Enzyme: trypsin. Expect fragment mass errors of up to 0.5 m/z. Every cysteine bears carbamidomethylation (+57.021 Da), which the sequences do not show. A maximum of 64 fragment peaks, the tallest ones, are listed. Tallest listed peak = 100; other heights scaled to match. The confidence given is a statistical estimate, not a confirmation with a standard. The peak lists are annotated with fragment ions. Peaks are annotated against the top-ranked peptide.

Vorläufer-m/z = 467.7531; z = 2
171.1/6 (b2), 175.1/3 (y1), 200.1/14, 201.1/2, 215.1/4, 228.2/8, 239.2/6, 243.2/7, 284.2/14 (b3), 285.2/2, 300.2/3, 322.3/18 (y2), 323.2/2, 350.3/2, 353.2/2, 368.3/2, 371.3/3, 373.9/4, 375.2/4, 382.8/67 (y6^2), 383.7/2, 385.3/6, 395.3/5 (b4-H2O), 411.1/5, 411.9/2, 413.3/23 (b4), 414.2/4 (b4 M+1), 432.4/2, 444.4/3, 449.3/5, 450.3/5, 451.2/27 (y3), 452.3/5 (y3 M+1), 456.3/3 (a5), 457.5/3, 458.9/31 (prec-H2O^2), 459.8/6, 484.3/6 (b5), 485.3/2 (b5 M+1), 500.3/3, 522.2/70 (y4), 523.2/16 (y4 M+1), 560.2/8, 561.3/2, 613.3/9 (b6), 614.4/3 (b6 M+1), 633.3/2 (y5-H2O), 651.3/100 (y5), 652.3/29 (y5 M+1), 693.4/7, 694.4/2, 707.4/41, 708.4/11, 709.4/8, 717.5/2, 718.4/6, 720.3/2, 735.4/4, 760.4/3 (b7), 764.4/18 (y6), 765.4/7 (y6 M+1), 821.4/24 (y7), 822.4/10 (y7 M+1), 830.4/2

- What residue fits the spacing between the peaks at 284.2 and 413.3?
  The match is glutamate (E): gap 129.1, residue mass 129.0.

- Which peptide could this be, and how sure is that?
    LGIEAEFR 99%

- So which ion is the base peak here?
  The annotation at m/z 651.3 is y5, which stands for the last 5 residues (EAEFR), charge 1+.